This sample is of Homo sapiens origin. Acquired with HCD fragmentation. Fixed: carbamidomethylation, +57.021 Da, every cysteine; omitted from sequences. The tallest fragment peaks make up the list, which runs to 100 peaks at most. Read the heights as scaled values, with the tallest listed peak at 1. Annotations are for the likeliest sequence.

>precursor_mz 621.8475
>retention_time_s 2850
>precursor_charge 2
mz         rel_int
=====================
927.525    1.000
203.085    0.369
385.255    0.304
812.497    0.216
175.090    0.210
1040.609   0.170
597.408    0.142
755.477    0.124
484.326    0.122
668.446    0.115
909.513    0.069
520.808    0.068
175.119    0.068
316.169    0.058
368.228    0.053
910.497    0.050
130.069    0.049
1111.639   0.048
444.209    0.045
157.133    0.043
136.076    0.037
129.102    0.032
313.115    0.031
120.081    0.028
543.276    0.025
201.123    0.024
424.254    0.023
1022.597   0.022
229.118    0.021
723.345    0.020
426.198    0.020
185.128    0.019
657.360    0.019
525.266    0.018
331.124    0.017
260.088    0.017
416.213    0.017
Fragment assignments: 175.12 y1 +R; 385.26 y3 +PL; 484.33 y4 +V; 597.41 y5 +L; 668.45 y6 +A; 755.48 y7 +S; 812.50 y8 +G; 927.53 y9 +D; 1040.61 y10 +I; 520.81 y10++; 1111.64 y11 +A; 203.09 b2 +MA; 316.17 b3 +I; 368.23 y3-NH3; 909.51 y9-H2O; 910.50 y9-NH3; 1022.60 y10-H2O; 175.09 a2; 157.13 int(AI-CO); 185.13 int(AI); 201.12 int(ID-CO); 229.12 int(ID); 260.09 int(DGS); 331.12 int(DGSA)
Shortlist:
1. MAIDGSALVPLR, probability 99%
PTMs: none | Molecular formula: C54H95N15O16S | Precursor error: +0.2 ppm | Matched intensity: 90% | Measured neutral mass: 1241.680 Da | Order not shown by the fragments: P10-L11